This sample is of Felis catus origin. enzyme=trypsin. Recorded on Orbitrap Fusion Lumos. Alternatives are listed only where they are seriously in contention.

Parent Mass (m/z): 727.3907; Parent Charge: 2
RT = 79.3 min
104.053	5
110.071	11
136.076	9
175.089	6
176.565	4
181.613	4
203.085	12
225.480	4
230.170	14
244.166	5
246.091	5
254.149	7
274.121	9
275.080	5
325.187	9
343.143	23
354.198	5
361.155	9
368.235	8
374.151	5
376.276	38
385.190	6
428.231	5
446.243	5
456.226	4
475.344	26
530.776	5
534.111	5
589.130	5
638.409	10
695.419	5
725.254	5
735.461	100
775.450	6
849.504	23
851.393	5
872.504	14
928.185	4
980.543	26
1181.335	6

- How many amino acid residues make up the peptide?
  11 residues.

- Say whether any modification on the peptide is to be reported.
  Yes: a TMT 6/10/11-plex tag on K11.

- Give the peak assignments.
  376.276: y1+, 475.344: y2+, 638.409: y3+, 735.461: y4+, 849.504: y5+, 980.543: y6+, 203.085: b2+, 274.121: b3+, 361.155: b4+, 343.143: b4-H2O+, 456.226: b5-H2O+, 175.089: a2+, 246.091: int. MN, 104.053: M immonium, 136.076: Y immonium, 230.170: intact tag

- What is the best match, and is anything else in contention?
  MAASIMNPYVK(+229.16)
Probability: 99%